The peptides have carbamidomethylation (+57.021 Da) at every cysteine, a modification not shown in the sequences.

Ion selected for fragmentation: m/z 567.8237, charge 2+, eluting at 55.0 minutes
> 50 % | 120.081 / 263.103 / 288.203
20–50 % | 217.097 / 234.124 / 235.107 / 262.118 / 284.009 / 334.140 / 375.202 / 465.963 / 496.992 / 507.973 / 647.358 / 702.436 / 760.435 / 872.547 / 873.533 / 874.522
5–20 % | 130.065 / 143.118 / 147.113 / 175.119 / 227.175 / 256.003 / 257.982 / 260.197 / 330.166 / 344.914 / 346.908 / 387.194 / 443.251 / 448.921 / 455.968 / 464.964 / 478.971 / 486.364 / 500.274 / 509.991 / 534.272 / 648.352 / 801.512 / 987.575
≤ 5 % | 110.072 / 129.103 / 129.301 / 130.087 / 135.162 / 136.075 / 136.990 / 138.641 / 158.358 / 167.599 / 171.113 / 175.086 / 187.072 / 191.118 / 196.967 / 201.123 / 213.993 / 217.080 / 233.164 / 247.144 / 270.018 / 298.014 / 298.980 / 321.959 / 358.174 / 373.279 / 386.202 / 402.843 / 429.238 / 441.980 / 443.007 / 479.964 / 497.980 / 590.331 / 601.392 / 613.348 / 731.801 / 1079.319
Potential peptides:
1. FDAVTDIIIK [99%]
Elemental formula: C53H87N11O16; Theoretical neutral mass: 1133.6332 Da; Explained intensity: 36%; Backbone bonds with an ion: 9 of 9; Residues the ladder does not order: none
Peaks accounted for: imm. F = 120.081, y1-H2O = 129.103, y1-NH3 = 130.087, y1 = 147.113, a2 = 235.107, y2 = 260.197, b2 = 263.103, int TDI = 330.166, b3 = 334.140, y3 = 373.279, int TDII = 443.251, y4 = 486.364, y5 = 601.392, y6 = 702.436, y7 = 801.512, y8 = 872.547, y9 = 987.575

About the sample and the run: Organism: Homo sapiens. Fragmentation method: HCD.